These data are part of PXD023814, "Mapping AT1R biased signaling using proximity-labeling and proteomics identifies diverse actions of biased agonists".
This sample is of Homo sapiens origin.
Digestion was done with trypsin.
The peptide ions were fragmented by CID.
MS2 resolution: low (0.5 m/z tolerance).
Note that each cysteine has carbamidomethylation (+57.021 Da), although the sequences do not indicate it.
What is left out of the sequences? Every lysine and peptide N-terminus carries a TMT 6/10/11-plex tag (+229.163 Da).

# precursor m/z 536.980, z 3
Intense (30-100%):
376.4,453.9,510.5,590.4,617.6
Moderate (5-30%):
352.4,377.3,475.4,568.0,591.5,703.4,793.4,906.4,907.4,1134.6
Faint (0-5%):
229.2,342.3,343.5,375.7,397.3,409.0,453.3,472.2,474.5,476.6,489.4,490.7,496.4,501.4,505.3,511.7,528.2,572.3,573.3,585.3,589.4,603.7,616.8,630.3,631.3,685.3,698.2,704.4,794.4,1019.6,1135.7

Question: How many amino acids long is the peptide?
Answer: 10 residues.

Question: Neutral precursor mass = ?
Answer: 1607.918 Da, where the mass equals 3 times (m/z − 1.00728).

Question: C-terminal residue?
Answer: That is lysine (K).

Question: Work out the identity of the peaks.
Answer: y1 376.4; b1 377.3; y5²⁺ 397.3; b5²⁺ 409.0; y6²⁺ 453.9; y7²⁺ 510.5; b3-H2O 572.3; b3-H2O iso1 573.3; b3 590.4; b9²⁺ 617.6; b4 703.4; b4 iso1 704.4; y5 793.4; y5 iso1 794.4

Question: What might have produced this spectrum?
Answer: M(+15.99)VNILMANTK - high, 95%

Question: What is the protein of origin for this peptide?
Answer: TOG array regulator of axonemal microtubules protein 2 (TOGARAM2, Q6ZUX3), residues 677 to 686.

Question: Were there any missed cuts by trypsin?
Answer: None were missed.

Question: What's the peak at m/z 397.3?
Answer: The ion y5²⁺ accounts for m/z 397.3: the last 5 residues (MANTK), charge 2+.